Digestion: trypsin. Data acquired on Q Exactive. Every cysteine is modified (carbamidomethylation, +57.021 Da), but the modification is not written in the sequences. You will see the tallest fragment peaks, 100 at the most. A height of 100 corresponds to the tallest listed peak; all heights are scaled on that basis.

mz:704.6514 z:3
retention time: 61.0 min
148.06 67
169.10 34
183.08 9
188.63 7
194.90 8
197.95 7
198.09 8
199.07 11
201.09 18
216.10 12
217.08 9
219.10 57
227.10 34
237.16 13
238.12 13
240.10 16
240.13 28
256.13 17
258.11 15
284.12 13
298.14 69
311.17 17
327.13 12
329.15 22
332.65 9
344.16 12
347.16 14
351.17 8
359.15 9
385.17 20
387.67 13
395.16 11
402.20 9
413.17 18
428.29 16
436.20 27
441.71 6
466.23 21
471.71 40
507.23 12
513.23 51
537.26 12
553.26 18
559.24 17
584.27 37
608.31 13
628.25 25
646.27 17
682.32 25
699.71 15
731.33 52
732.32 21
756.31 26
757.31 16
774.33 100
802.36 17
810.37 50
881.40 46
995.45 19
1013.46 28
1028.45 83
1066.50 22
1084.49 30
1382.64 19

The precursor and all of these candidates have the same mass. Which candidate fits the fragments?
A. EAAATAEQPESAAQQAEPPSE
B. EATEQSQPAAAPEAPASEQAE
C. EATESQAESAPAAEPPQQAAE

B: EATEQSQPAAAPEAPASEQAE. A count of matched b and y ions gives 2 for A, 12 for B and 4 for C.

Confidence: 99%
What each peak is: 774.33 [b7], 1028.45 [y10], 298.14 [int APE], 148.06 [y1], 219.10 [y2], 731.33 [y7], 513.23 [int PASEQ], 584.27 [int PASEQA], 227.10 [int PE], 169.10 [int PA], 1084.49 [b11], 1013.46 [b10], 240.13 [int PAA], 756.31 [b7-H2O], 628.25 [b6-H2O], 1066.50 [b11-H2O], 329.15 [y3-H2O], 466.23 [int PEAPA], 385.17 [int PASE], 995.45 [b10-H2O], 553.26 [int PEAPAS], 413.17 [b4-H2O], 201.09 [b2], 311.17 [int PAAA], 802.36 [y8], 256.13 [int PAS], 559.24 [b5], 646.27 [b6], 240.10 [int EQ-H2O], 757.31 [b7-NH3], 258.11 [int EQ], 347.16 [y3], 284.12 [b3-H2O], 238.12 [int PAS-H2O], 344.16 [int QSQ], 216.10 [int QS], 537.26 [int PAAAPE], 199.07 [int SE-H2O], 183.08 [b2-H2O], 217.08 [int SE], 198.09 [int QS-H2O]